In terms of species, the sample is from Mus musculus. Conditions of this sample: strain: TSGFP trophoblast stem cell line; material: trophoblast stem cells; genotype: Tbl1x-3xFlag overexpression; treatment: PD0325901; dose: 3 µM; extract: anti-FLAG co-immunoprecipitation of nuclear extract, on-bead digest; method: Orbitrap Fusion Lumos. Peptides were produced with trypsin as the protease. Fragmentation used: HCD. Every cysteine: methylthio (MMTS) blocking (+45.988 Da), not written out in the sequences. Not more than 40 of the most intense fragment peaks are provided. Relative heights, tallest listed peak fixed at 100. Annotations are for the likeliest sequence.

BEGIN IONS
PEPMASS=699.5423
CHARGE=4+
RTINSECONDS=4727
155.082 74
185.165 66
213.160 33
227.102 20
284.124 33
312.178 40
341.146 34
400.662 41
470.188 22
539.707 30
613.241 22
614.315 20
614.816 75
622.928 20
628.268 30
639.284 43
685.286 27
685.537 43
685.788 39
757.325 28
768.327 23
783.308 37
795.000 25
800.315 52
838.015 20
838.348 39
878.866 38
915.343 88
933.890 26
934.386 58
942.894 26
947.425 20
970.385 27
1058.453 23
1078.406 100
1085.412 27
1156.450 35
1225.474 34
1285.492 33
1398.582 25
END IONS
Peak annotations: y5 628.268, y7 +GD 800.315, y7++ 400.662, y8 +D 915.343, y9 +Y 1078.406, y9++ 539.707, y10 +F 1225.474, y10++ 613.241, y13++ +PNE 783.308, y20+++ 795.000, y21+++ +E 838.015, y23++++ +PE 685.286, b2 +GP 155.082, b3 +E 284.124, internal PNE 341.146, internal PEEN 470.188, y23++++ iso1 685.537, y23++++ iso2 685.788, y21+++ iso1 838.348
Best candidate: GPEENYSRPEAPNEFYDGDHDNDK (high, 90%)
Modified residues: none
Calculated mass: 2794.1379 Da
Bond coverage: 10 of 23
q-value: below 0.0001
From protein: Histone deacetylase 3 (Hdac3, O88895)
Protein positions: 399-422
Organism: Mus musculus
Apparently also in the isolation window: IVQGSDVLEADSDEPDDHR [z=3] - b2 213.160, y2 312.178, y5 639.284, y6 768.327, y8 970.385, y9 1085.412, y10 1156.450, y11 1285.492, y12 1398.582